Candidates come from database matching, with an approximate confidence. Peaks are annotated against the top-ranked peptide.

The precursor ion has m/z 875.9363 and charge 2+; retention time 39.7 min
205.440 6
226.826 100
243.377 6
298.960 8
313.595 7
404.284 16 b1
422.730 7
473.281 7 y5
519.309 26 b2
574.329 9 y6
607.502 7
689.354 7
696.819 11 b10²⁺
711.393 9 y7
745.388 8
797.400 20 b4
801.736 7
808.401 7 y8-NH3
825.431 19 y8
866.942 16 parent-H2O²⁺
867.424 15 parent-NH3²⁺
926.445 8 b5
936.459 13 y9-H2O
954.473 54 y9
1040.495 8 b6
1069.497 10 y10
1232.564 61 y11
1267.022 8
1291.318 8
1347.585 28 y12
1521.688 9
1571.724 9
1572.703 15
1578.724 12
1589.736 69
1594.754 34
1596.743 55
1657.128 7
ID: [TMTpro]-VDYDENHTGGAIR - confident, 99%
Elemental formula: C68[13C]7H116N20[15N]2O26 | Precursor error: -1.5 ppm | Protein's organism: Bdellovibrio bacteriovorus | Precursor neutral mass: 1749.858 Da | Residues the ladder does not order: A11-R13

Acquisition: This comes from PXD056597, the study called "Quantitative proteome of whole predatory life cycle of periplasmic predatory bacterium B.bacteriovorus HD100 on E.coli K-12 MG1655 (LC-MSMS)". The sample was taken from Bdellovibrio bacteriovorus HD100. For digestion, trypsin was used. Mass spectrometer: Orbitrap Fusion Lumos.